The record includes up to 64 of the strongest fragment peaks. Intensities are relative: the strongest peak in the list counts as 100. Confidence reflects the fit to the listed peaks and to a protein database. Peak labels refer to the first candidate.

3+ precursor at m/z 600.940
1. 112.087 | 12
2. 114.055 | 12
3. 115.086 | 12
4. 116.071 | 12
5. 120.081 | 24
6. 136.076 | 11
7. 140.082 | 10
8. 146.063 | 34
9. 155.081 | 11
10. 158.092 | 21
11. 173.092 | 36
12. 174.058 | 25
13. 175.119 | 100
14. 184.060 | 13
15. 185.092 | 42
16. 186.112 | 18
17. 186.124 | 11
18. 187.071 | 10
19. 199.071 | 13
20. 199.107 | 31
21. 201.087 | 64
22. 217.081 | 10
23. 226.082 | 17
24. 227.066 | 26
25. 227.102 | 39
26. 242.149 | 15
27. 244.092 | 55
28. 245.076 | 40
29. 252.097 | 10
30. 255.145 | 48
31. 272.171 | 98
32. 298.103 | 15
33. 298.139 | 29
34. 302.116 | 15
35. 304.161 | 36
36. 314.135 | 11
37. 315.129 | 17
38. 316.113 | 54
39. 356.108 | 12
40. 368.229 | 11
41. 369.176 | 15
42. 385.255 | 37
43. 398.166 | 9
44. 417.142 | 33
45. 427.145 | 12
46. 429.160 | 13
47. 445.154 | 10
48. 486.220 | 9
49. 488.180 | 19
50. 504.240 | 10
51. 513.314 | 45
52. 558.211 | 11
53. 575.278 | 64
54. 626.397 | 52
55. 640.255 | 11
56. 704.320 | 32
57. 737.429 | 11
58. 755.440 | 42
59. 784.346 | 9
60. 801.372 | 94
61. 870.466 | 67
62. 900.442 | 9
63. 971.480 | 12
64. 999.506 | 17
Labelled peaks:
ion	m/z
y1	175.119
y2	304.161
y4	504.240
y5	575.278
y6	704.320
y7	801.372
y8	900.442
y9	971.480
b1	174.058
b2	302.116
b3	417.142
b4	488.180
y1-NH3	158.092
y7-NH3	784.346
a1	146.063
internal DAE-H2O	298.103
internal PEA	298.139
internal QDA	315.129
internal DAE	316.113
internal PEAA	369.176
immonium R-NH3	112.087
Putative peptide: (ac)-MQDAENVAVPEAAEER
Conf.: very high, 99%
Could also be: nothing close
Formula: C73H117N21O30S
Share of listed intensity explained: 38%
Bonds covered: 12 of 15
Species: Homo sapiens
Neutral mass: 1799.798 Da

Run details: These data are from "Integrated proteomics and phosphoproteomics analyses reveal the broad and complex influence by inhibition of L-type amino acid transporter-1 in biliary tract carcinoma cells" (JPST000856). The biological material was derived from Homo sapiens. Four biliary tract cancer cell lines were treated with the LAT1-specific inhibitor JPH203 to examine changes in protein expression and phosphorylation signalling. Treated and control samples of each cell line were labelled with tandem mass tags and analysed as whole proteome and as IMAC-enriched phosphoproteome, each labelled set split into several fractions. Conditions of this sample: strain: KKU-055; material: biliary tract cancer cells; extract: whole proteome. The protein sample was treated with trypsin for digestion. Acquisition was done on Q Exactive.